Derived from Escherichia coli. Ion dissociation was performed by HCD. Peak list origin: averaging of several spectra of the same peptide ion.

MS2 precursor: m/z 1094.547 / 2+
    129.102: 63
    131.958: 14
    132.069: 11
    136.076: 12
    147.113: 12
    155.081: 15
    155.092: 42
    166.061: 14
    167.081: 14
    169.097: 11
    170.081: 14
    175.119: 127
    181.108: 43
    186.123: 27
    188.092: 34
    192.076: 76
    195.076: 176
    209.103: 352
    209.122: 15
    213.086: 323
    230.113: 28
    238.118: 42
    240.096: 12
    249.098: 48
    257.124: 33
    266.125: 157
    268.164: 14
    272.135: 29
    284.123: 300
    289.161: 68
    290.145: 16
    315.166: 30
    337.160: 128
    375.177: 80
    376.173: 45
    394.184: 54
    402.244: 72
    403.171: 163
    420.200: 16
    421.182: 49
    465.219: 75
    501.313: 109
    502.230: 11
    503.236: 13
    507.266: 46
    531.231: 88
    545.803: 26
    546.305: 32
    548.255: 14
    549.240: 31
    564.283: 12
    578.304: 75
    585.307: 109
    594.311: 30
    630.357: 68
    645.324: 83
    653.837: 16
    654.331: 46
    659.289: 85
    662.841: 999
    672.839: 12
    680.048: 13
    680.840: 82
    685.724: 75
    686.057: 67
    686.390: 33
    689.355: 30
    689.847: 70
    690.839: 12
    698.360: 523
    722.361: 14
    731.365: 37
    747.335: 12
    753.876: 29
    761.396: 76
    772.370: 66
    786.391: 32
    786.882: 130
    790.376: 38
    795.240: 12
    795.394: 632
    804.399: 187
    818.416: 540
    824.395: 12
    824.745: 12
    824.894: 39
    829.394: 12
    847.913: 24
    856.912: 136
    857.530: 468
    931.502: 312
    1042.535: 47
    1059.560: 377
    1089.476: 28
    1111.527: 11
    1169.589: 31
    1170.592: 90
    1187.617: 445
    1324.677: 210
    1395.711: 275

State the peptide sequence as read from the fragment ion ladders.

The precursor ion at m/z 1094.547 carries charge 2+, so its neutral mass is 2187.079 Da.

y series from the C-terminal end, starting value H2O + H+ (19.018):
y1 175.119: +156.101 = R
y2 289.161: +114.042 = N
y3 402.244: +113.083 = L/I
y4 501.313: +99.069 = V
y5 630.357: +129.044 = E
y6 761.396: +131.039 = M
y7 818.416: +57.020 = G
y8 931.502: +113.086 = L/I
y9 1059.560: +128.058 = Q
y10 1187.617: +128.057 = Q
y11 1324.677: +137.060 = H
y12 1395.711: +71.034 = A
The whole peptide (MH+) lies 792.38 above the last y ion, matching a gap that this step does not resolve

Sequence with mass gaps: <gap 792.38>AHQQLGMEVLNR. L is written for L/I.

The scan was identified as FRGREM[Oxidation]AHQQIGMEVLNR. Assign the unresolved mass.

792.38: FRGREM[Oxidation], 792.370 by calculation
Its calculated mass is 2187.079 Da, and the precursor gives 2187.079.

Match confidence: confident, 99%
Explained peaks:
175.119  y1
289.161  y2
402.244  y3
501.313  y4
630.357  y5
761.396  y6
818.416  y7
931.502  y8
1059.560  y9
1187.617  y10
594.311  y10++
1324.677  y11
662.841  y11++
1395.711  y12
698.360  y12++
272.135  y2-NH3
1042.535  y9-NH3
1170.592  y10-NH3
585.307  y10-H2O++
653.837  y11-H2O++
654.331  y11-NH3++
689.355  y12-H2O++
689.847  y12-NH3++
1111.527  b9-H2O
181.108  internal-AH-CO
209.103  internal-AH
257.124  internal-QQ
266.125  internal-HQ
337.160  internal-AHQ
394.184  internal-HQQ
465.219  internal-AHQQ
507.266  internal-HQQI